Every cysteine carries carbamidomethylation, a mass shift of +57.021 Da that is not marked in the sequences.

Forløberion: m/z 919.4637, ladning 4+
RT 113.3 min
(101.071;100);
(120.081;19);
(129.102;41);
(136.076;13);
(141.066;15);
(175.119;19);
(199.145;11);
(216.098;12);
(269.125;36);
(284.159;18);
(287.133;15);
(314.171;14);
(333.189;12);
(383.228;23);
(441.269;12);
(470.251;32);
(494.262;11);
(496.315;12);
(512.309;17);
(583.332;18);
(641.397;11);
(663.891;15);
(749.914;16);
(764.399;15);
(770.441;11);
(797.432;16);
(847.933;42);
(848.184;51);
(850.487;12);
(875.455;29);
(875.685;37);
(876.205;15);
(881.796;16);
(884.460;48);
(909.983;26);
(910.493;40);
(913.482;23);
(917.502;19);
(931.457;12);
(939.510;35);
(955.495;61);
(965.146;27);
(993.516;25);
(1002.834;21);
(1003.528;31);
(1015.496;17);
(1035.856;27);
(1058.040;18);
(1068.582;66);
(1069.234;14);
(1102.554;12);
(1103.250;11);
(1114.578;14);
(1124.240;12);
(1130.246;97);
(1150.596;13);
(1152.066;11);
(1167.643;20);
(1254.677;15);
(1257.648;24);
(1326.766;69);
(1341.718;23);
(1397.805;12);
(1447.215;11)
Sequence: ASQPSVVISQVIDM(ox)RDEEFSVSSVLASDVIHASR
P(correct): 0.99
Mods: oxidation on M14 | Formula: C156H256N44O56S | Error: -0.0 ppm | Bonds covered: 17 of 33 | From protein: Serine/threonine-protein kinase MRCK alpha (CDC42BPA, Q5VT25) | Position in protein: 1123-1156 | Species: Homo sapiens | Order taken from the database: A1-Q3, P4-V6, S9-M14, R15-F19, S20-V21, D28-V29, A32-S33
Peak identities: 101.071 = imm. Q; 120.081 = imm. F; 141.066 = b(2)-H2O; 175.119 = y(1); 199.145 = internal VV; 216.098 = internal SQ; 269.125 = b(3)-H2O; 284.159 = internal PSV; 287.133 = b(3); 333.189 = y(3); 383.228 = internal PSVV; 470.251 = y(4); 496.315 = internal PSVVI; 583.332 = y(5); 764.399 = y(15)^2+; 797.432 = y(7); 847.933 = y(31)^4+; 848.184 = y(31)^4+ iso1; 884.460 = y(8); 955.495 = y(9); 965.146 = y(26)^3+; 1002.834 = y(27)^3+; 1015.496 = y(19)-H2O^2+; 1035.856 = y(28)^3+; 1068.582 = y(10); 1102.554 = y(20)^2+; 1130.246 = y(31)^3+; 1167.643 = y(11); 1254.677 = y(12); 1341.718 = y(13); 1447.215 = y(26)^2+

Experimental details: The analysed material came from Homo sapiens. Conditions of this sample: material: cultured breast cancer cells. For digestion, trypsin was used. Tandem mass spectra were obtained by HCD.